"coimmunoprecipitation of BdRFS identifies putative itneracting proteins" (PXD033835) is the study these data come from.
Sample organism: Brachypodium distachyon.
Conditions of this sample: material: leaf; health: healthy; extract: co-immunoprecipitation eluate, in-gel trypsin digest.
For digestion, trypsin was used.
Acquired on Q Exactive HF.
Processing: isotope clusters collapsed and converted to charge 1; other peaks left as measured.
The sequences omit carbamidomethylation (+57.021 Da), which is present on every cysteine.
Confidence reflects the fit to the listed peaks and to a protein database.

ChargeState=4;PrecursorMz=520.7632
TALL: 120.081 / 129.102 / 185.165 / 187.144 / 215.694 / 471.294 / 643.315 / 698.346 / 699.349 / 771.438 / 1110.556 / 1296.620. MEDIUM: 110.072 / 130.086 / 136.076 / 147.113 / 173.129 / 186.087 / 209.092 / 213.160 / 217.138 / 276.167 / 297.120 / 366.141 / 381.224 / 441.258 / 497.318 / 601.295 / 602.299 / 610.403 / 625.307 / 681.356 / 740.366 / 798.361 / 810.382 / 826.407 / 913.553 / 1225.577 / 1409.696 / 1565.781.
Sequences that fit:
- EGQSIGVIADGEDKN(+0.98)GKPHK | 80%
Observed mass: 2079.024 Da
Fragment annotation:
110.072 imm H
129.102 y1-18
130.086 y1-17
147.113 y1
297.120 b3-18
381.224 y3
681.356 y6
1110.556 y10
1225.577 y11
1296.620 y12
1409.696 y13
1565.781 y15